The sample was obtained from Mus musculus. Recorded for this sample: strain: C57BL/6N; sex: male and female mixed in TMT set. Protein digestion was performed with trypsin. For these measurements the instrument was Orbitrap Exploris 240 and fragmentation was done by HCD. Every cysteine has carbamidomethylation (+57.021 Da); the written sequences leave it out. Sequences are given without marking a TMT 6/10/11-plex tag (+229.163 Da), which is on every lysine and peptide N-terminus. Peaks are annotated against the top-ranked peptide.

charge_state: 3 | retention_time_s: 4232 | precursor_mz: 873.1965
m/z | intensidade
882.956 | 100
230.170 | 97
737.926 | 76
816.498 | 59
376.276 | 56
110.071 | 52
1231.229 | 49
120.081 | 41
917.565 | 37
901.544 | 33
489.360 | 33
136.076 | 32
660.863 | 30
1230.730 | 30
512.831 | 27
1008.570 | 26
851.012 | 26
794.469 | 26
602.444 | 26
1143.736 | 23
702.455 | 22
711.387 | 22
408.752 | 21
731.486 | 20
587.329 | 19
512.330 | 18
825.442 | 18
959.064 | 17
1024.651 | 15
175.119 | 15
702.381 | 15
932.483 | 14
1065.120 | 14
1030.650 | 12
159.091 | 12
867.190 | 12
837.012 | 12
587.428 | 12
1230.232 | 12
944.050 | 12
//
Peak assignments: immonium W = 159.091; tag ion = 230.170; y1 = 376.276; b3++ = 408.752; y2 = 489.360; b1 = 587.428; y3 = 602.444; y4 = 731.486; b7++ = 737.926; b8++ = 794.469; b3 = 816.498; b9++ = 851.012; parent-H2O+++ = 867.190; y11++ = 901.544; y5 = 917.565; b10++ = 944.050; y12++ = 959.064; b11++ = 1008.570; y6 = 1030.650; b12++ = 1065.120; y7 = 1143.736
Hits: {"KNN[Deamidated]GKEDLIWEILK": 0.90, "KN[Deamidated]NGKEDLIWEILK": 0.05}
The site of the modification is ambiguous.
Modified residues: deamidation on N3 | Molecular formula: C109[13C]16H205N23[15N]4O32 | Calculated monoisotopic mass: 2616.5662 Da | Precursor error: +0.6 ppm | Matched intensity: 55% | Cleavages seen: 10 of 13 | Precursor neutral mass: 2616.568 Da